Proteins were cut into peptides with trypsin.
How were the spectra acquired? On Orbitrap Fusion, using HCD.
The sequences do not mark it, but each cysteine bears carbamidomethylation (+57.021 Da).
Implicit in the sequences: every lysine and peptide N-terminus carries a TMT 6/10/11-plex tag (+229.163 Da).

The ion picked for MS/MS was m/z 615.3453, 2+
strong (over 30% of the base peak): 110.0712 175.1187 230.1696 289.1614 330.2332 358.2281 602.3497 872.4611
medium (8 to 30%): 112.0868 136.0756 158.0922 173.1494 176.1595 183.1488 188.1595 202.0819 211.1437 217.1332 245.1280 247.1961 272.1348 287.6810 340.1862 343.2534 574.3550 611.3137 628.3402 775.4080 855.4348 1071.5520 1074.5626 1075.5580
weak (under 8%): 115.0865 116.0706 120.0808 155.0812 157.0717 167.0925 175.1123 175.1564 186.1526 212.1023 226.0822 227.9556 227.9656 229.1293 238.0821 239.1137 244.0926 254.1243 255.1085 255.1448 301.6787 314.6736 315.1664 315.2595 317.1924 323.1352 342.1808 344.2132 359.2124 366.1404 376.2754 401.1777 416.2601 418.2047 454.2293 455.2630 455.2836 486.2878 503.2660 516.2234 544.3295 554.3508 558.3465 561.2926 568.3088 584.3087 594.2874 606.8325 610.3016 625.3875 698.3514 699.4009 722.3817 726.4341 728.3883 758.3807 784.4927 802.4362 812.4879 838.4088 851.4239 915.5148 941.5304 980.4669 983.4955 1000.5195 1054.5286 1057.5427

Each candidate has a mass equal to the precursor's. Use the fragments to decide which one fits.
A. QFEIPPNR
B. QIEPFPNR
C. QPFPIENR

C, peptide QPFPIENR. Count the b and y ions that match: 5 for A, 5 for B and 13 for C.

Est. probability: 0.99
Assignments: imm(R-NH3) 112.0868, imm(F) 120.0808, y1-NH3 158.0922, y1 175.1187, int. PI-CO 183.1488, int. PI 211.1437, int. PF-CO 217.1332, int. EN-H2O 226.0822, tag ion 230.1696, int. EN 244.0926, int. PF 245.1280, y2-NH3 272.1348, y2 289.1614, y5++ 314.6736, a1 330.2332, int. PIE 340.1862, int. PFP 342.1808, b1 358.2281, y3-NH3 401.1777, y3 418.2047, int. PIEN 454.2293, int. PFPI 455.2630, b2 455.2836, a3 574.3550, int. PFPIE 584.3087, b3 602.3497, parent-NH3++ 606.8325, y5-NH3 611.3137, y5 628.3402, int. PFPIEN 698.3514, b4 699.4009, y6-NH3 758.3807, y6 775.4080, a5 784.4927, b5 812.4879, y7-NH3 855.4348, y7 872.4611, b6 941.5304